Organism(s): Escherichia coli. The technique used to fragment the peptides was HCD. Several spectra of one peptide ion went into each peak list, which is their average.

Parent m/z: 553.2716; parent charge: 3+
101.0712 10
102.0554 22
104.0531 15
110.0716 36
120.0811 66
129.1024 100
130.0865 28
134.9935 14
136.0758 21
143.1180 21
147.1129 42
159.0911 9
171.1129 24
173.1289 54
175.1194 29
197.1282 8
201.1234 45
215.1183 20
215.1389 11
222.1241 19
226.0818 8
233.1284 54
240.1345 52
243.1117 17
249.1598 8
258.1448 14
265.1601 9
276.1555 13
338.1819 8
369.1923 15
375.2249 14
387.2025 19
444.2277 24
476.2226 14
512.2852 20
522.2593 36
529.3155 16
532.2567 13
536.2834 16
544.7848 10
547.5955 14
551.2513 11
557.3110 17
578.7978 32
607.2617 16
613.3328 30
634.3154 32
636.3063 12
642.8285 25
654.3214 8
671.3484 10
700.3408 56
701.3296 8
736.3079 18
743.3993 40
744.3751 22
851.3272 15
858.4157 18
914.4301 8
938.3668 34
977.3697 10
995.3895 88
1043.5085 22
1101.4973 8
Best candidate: Q(pyro)KFGINENMTHVEK
Estimated probability: 0.99
Also possible: -
PTMs: cyclisation to pyroglutamate on Q1 | Elemental formula: C72H112N20O23S | Matched intensity: 45% | From protein: Universal stress protein E (uspE, P0AAC0) | Protein positions: 234-247 | Taxon: Escherichia coli
Peak labels:
y1-18 129.1024
imm(F) 120.0811
b2 240.1345
y1 147.1129
imm(H) 110.0716
y5 613.3328
y1-17 130.0865
b4 444.2277
imm(E) 102.0554
y6 744.3751
y4 512.2852
b3 387.2025
b2-18 222.1241
y7 858.4157
b5 557.3110
a5 529.3155
imm(M) 104.0531
b3-18 369.1923
parent-17(3+) 547.5955
y3 375.2249
y2-18 258.1448
y2 276.1555
y11(2+) 636.3063
y9(2+) 551.2513
b6 671.3484
y9 1101.4973
THV internal 338.1819
b6-17 654.3214
y12-17(2+) 701.3296
b8 914.4301